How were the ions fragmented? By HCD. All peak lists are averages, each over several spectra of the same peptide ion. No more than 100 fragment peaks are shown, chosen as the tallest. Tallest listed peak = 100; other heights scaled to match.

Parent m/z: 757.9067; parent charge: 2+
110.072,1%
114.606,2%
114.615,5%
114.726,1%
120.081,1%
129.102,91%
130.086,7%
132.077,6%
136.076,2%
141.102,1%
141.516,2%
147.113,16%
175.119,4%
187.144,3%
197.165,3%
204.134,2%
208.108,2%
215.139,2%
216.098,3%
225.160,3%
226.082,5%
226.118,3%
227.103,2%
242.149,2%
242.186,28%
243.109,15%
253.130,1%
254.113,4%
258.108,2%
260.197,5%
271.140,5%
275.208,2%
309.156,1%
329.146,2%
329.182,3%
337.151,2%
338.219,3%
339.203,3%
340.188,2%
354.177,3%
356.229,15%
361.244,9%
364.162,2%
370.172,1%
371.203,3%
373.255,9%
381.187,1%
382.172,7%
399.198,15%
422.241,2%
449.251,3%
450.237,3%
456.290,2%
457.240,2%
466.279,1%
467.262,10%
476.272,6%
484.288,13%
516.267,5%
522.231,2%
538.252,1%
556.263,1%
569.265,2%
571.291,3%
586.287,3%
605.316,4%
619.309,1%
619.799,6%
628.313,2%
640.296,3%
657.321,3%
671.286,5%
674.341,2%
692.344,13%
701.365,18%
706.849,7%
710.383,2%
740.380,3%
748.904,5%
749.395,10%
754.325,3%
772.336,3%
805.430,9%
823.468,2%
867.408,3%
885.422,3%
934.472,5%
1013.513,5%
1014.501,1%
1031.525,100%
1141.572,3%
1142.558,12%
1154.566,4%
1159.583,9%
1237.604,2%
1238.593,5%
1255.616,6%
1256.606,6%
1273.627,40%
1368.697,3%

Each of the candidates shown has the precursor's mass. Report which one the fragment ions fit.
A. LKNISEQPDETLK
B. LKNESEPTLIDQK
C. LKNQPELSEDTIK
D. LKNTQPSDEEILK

Answer: C
b and y ions matched to peaks: 13 for A, 8 for B, 22 for C and 12 for D.

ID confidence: secure
Assigned peaks:
129.102	y1-H2O
130.086	y1-NH3
147.113	y1
187.144	int(TI-CO)
215.139	int(TI)
225.160	b2-NH3
226.118	int(QP)
227.103	int(PE)
242.186	b2
243.109	int(NQ)
260.197	y2
338.219	b3-H2O
339.203	b3-NH3
340.188	int(PEL)
356.229	b3
361.244	y3
371.203	int(KNQ)
456.290	a4
466.279	b4-H2O
467.262	b4-NH3
476.272	y4
484.288	b4
516.267	y9 2+
556.263	int(PELSE)
571.291	y10-H2O 2+
605.316	y5
619.309	b11-H2O 2+
619.799	b11-NH3 2+
628.313	b11 2+
671.286	int(PELSED)
674.341	y6-H2O
692.344	y6
701.365	y12 2+
710.383	b6
748.904	precursor-H2O 2+
749.395	precursor-NH3 2+
805.430	y7
823.468	b7
934.472	y8
1013.513	y9-H2O
1014.501	y9-NH3
1031.525	y9
1141.572	y10-H2O
1142.558	y10-NH3
1154.566	b10
1159.583	y10
1237.604	b11-H2O
1238.593	b11-NH3
1255.616	b11
1256.606	y11-NH3
1273.627	y11
1368.697	b12